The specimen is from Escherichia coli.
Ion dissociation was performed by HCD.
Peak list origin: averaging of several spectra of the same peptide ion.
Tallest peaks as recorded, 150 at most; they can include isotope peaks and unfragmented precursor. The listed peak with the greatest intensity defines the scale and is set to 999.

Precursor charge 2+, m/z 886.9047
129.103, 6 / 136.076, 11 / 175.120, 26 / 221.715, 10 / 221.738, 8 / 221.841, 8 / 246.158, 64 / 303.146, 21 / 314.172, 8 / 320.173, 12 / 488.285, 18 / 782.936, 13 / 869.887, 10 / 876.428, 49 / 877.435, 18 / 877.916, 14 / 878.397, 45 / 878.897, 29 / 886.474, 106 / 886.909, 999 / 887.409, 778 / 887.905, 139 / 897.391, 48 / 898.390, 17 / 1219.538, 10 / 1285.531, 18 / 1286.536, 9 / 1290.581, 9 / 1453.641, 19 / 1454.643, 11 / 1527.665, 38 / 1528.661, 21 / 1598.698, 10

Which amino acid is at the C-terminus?
R = arginine.

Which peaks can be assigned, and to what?
175.120 y1
246.158 y2
488.285 y4
876.428 y7
1219.538 y10
1290.581 y11
1453.641 y12
320.173 b2
897.391 b7
1285.531 b10
1527.665 b12
1598.698 b13
303.146 b2-NH3
878.397 parent-NH3²⁺
886.909 parent²⁺
314.172 int LEA
136.076 imm(Y)
877.435 y7 13C
878.897 parent-NH3²⁺ 13C
887.409 parent²⁺ 13C
887.905 parent²⁺ 13C2
898.390 b7 13C
1286.536 b10 13C
1454.643 y12 13C
1528.661 b12 13C

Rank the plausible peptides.
- YRYANNDMQELEAR | near certain, 99%

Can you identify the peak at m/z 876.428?
The peak at m/z 876.428 is the ion y7, which here means the last 7 residues (MQELEAR), charge 1+.

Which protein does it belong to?
2-amino-3-ketobutyrate coenzyme A ligase (kbl, P0AB77), residues 151 to 164.

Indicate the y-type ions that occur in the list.
y1, y2, y4, y7, y10, y11 and y12.

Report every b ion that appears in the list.
b2, b7, b10, b12 and b13.